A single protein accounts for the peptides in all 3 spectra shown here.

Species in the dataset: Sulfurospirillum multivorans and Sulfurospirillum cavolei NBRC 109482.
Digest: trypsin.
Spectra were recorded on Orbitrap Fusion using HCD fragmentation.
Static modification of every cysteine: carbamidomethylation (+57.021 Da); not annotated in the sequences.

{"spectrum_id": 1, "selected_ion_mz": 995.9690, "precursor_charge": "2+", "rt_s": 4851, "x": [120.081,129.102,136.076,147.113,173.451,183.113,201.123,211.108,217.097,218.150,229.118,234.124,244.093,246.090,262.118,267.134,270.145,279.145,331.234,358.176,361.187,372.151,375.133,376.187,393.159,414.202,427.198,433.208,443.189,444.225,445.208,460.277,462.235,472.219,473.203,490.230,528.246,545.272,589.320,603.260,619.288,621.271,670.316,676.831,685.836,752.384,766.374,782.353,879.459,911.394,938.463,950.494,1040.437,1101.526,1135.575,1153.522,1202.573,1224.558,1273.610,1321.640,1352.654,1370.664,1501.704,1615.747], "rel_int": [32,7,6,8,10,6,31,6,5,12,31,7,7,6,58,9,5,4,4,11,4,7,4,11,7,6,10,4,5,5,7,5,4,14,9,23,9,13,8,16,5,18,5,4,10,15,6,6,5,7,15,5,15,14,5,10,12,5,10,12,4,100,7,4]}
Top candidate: EVFNMPATYWYEEIAK 0.99
Labelled peaks:
1370.664,y11+
262.118,internal FN
120.081,imm(F)
201.123,a2+
229.118,b2+
490.230,b4+
621.271,b5+
603.260,b5-H2O+
752.384,y6+
938.463,y7+
472.219,b4-H2O+
1101.526,y8+
218.150,y2+
1202.573,y9+
376.187,b3+
358.176,b3-H2O+
1273.610,y10+
685.836,y11++
473.203,b4-NH3+
589.320,y5+
147.113,y1+
393.159,internal FNM
129.102,y1-H2O+
1501.704,y12+
234.124,internal FN-CO
211.108,b2-H2O+
136.076,imm(Y)
246.090,internal NM
782.353,internal PATYWY
460.277,y4+
619.288,internal PATYW
270.145,internal PAT
361.187,internal VFN
331.234,y3+
1352.654,y11-H2O+
462.235,a4+
676.831,y11-H2O++
1615.747,y13+
433.208,internal PATY

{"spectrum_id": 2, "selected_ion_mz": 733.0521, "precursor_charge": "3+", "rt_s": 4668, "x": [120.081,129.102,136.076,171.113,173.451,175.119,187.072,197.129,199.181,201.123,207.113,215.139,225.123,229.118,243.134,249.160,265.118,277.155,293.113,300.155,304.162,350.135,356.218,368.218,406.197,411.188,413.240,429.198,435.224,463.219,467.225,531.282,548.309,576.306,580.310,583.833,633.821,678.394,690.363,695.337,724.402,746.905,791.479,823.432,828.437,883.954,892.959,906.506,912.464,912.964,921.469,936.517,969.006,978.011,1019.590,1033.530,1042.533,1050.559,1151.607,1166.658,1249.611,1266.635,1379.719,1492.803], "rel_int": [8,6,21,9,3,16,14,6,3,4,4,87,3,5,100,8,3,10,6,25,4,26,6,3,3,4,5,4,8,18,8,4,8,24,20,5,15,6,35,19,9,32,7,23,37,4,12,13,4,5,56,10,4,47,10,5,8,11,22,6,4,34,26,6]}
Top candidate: LELGEYLLDTNIKDLYER 0.99
Labelled peaks:
243.134,b2+
215.139,a2+
921.469,y15++
978.011,y16++
828.437,y13++
690.363,y11++
1266.635,y10+
746.905,y12++
1379.719,y11+
350.135,internal GEY
300.155,internal ELG
576.306,y9++
823.432,y6+
1151.607,y9+
136.076,imm(Y)
580.310,y4+
695.337,y5+
463.219,internal LGEY
175.119,y1+
633.821,y10++
187.072,internal GE
892.959,y14++
1050.559,y8+
277.155,internal YL
936.517,y7+
171.113,internal LG
249.160,internal YL-CO
467.225,y3+
1042.533,y17++
293.113,internal EY
356.218,b3+
1492.803,y12+
1033.530,y8-NH3+
912.964,y15-NH3++
413.240,b4+
229.118,internal LD
1249.611,y10-NH3+
201.123,internal LD-CO
969.006,y16-H2O++
304.162,y2+
429.198,internal ELGE
912.464,y15-H2O++
883.954,y14-H2O++
265.118,internal EY-CO
406.197,internal EYL
225.123,b2-H2O+

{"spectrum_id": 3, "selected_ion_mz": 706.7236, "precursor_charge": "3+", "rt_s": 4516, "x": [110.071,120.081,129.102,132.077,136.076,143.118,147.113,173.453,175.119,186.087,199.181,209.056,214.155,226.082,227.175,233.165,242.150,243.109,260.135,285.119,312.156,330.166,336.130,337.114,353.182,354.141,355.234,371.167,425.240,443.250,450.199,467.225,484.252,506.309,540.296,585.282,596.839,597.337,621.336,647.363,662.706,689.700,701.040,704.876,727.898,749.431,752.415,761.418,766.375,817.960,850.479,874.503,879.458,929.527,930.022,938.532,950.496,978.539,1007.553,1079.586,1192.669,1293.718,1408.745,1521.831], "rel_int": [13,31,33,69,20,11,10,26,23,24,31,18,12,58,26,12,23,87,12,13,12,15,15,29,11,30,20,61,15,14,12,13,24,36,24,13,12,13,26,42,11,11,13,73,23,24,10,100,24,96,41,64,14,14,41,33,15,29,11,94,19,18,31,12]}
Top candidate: NQQLLIDTITQTKDFLAR 0.99
Labelled peaks:
761.418,y13++
817.960,y14++
1079.586,y9+
243.109,b2+
704.876,y12++
874.503,y15++
371.167,b3+
226.082,b2-NH3+
647.363,y11++
850.479,y7+
930.022,y16-NH3++
506.309,y4+
938.532,y16++
120.081,imm(F)
199.181,internal LL-CO
1408.745,y12+
354.141,b3-NH3+
978.539,y8+
621.336,y5+
227.175,internal LL
484.252,b4+
540.296,y9++
749.431,y6+
242.150,internal QL
175.119,y1+
355.234,internal QLL
1192.669,y10+
1293.718,y11+
330.166,internal IDT
443.250,internal LIDT
929.527,y16-H2O++
467.225,b4-NH3+
597.337,b5+
312.156,internal IDT-H2O
596.839,y10++
214.155,internal QL-CO
1521.831,y13+
752.415,y13-H2O++

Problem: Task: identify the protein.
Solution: Outer membrane protein assembly factor BamD (bamD, A0AA86AKP5, Sulfurospirillum multivorans).

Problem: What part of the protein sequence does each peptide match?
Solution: EVFNMPATYWYEEIAK (25-40), NQQLLIDTITQTKDFLAR (125-142), LELGEYLLDTNIKDLYER (159-176).

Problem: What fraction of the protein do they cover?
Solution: 52 out of 215 residues (24%).